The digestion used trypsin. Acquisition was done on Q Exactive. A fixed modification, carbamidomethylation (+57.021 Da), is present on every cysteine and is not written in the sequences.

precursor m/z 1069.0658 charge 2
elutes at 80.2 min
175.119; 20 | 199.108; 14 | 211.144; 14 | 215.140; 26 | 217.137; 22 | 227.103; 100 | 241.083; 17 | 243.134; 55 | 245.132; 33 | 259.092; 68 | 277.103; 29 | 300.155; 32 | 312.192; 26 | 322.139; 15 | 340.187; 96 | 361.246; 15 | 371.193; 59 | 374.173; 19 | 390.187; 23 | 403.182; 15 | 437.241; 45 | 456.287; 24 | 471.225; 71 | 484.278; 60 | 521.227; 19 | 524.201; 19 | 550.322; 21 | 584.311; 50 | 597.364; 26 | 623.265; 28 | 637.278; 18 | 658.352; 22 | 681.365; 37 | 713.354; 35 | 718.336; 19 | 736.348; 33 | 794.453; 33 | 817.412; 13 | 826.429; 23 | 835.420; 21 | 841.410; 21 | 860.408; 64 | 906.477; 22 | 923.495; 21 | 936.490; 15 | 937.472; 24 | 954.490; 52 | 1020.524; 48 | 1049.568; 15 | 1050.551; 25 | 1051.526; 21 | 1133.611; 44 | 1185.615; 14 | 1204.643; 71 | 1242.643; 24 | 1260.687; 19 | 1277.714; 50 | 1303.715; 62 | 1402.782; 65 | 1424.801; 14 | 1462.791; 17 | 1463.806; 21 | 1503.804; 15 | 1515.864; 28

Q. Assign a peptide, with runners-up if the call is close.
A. IADAIINDQLPLPEIMLEE (confidence 90%)

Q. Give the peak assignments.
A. 277.103 = y2; 390.187 = y3; 521.227 = y4; 860.408 = y7; 300.155 = b3; 371.193 = b4; 484.278 = b5; 597.364 = b6; 826.429 = b8; 954.490 = b9; 1277.714 = b12; 1503.804 = b14; 259.092 = y2-H2O; 936.490 = b9-H2O; 937.472 = b9-NH3; 1049.568 = b10-H2O; 1050.551 = b10-NH3; 1260.687 = b12-NH3; 456.287 = a5; 340.187 = LPE internal; 374.173 = EIM internal; 437.241 = PLPE internal; 471.225 = INDQ internal; 550.322 = PLPEI internal; 584.311 = PEIML internal; 681.365 = PLPEIM internal; 713.354 = PEIMLE internal

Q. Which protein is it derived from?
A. Histidine ammonia-lyase (GPY51_14635, A0A6L9JLC5), residues 514 to 532.

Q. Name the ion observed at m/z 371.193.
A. m/z 371.193 is identified as b4, representing the first 4 residues (IADA), charge 1+.